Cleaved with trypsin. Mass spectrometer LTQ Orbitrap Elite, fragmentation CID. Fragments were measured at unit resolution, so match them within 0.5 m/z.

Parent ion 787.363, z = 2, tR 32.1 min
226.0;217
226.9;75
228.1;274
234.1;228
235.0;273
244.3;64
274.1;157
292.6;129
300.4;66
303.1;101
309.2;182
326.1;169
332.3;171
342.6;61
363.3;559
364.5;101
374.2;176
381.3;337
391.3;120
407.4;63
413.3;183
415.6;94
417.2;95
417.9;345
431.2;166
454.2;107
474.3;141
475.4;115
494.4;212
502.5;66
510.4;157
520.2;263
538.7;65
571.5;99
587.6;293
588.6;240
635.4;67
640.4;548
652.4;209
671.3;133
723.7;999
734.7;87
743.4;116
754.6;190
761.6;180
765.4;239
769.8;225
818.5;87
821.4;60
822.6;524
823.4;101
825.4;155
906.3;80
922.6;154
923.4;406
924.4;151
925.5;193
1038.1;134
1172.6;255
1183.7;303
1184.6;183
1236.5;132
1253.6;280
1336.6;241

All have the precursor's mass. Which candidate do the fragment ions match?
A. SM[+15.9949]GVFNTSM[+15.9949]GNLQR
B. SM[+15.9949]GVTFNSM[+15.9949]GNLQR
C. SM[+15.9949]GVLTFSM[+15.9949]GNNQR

SM[+15.9949]GVFNTSM[+15.9949]GNLQR, candidate A. Matched b and y ions stand at 11 for A, 8 for B and 8 for C.

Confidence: 99%
Matched peaks:
| m/z | ion |
|---|---|
| 235.0 | b(2) |
| 274.1 | b(3)-H2O |
| 303.1 | y(2) |
| 363.3 | a(4) |
| 391.3 | b(4) |
| 510.4 | a(5) |
| 520.2 | b(5)-H2O |
| 587.6 | y(5) |
| 635.4 | b(6)-NH3 |
| 652.4 | b(6) |
| 821.4 | y(7) |
| 822.6 | b(8)-H2O |
| 922.6 | y(8) |
| 1183.7 | y(10) |
| 1184.6 | y(10) 13C |
| 1253.6 | b(12)-H2O |